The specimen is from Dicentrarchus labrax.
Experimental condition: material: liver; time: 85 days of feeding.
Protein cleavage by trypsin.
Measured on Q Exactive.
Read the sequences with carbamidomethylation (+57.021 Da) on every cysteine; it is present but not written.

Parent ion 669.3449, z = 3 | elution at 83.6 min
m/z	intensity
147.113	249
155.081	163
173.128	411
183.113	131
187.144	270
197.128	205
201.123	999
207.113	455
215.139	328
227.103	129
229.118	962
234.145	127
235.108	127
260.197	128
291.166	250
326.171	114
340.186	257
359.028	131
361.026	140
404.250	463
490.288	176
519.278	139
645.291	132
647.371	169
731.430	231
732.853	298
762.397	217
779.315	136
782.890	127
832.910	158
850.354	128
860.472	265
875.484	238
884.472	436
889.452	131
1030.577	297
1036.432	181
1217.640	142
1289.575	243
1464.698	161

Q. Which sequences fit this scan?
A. VELTVSCDNLLDKDIGSK - 99%

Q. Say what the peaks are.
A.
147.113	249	y1
155.081	163	n/a
173.128	411	n/a
183.113	131	n/a
187.144	270	internal LT-CO
197.128	205	internal LT-H2O
201.123	999	a2
207.113	455	n/a
215.139	328	internal LT
227.103	129	n/a
229.118	962	b2
234.145	127	y2
235.108	127	n/a
260.197	128	n/a
291.166	250	y3
326.171	114	n/a
340.186	257	n/a
359.028	131	n/a
361.026	140	n/a
404.250	463	y4
490.288	176	n/a
519.278	139	y5
645.291	132	n/a
647.371	169	y6
731.430	231	n/a
732.853	298	y13^2
762.397	217	y7
779.315	136	n/a
782.890	127	n/a
832.910	158	y15^2
850.354	128	n/a
860.472	265	n/a
875.484	238	y8
884.472	436	n/a
889.452	131	y16^2
1030.577	297	n/a
1036.432	181	n/a
1217.640	142	y11
1289.575	243	n/a
1464.698	161	y13
Apparently also in the isolation window: AYFSSYPGVWAHGDYCK, charge 3, m/z 669.96; its peaks: b2 at 235.11 | y6 at 779.32 | y7 at 850.35 | y8 at 1036.43 | y11 at 1289.58